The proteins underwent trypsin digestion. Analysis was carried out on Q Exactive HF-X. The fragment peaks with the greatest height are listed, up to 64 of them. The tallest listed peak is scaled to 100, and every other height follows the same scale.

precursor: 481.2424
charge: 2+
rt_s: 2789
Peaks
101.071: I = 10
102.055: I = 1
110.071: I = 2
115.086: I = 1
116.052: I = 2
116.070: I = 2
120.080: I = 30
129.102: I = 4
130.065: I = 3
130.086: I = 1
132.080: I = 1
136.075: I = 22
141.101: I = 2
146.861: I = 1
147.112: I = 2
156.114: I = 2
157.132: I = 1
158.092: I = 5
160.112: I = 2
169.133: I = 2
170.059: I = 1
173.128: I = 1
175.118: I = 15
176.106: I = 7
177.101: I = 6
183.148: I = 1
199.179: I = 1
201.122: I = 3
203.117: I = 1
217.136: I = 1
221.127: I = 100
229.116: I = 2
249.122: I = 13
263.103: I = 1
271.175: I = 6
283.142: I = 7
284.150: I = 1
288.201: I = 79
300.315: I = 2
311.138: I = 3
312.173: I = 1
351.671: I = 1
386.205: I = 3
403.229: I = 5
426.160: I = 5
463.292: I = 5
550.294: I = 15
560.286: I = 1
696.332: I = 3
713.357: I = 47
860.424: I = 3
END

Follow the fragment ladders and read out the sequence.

The precursor has m/z 481.2424 and charge 2+, which gives a neutral mass of 960.470 Da.

y series, C-terminal end first, starting from the mass of water plus a proton (19.018):
y1 175.118: +156.100 = R
y2 288.201: +113.083 = L/I
y3 403.229: +115.028 = D
y4 550.294: +147.065 = F
y5 713.357: +163.063 = Y
y6 860.424: +147.067 = F
Last y ion to whole peptide (MH+): 101.05 = T

The peptide TFYFDIR is the match, with a theoretical mass of 960.471 Da. Caveat: nothing in these steps tells L from I.

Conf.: high, 99%
What each peak is: 221.127 (a2), 288.201 (y2), 713.357 (y5), 120.080 (Imm-F), 136.075 (Imm-Y), 175.118 (y1), 550.294 (y4), 249.122 (b2), 283.142 (int(FY-CO)), 271.175 (y2-NH3), 426.160 (int(YFD)), 158.092 (y1-NH3), 403.229 (y3), 860.424 (y6), 201.122 (int(DI-CO)), 311.138 (int(FY)), 696.332 (y5-NH3), 386.205 (y3-NH3), 229.116 (int(DI)), 263.103 (int(FD))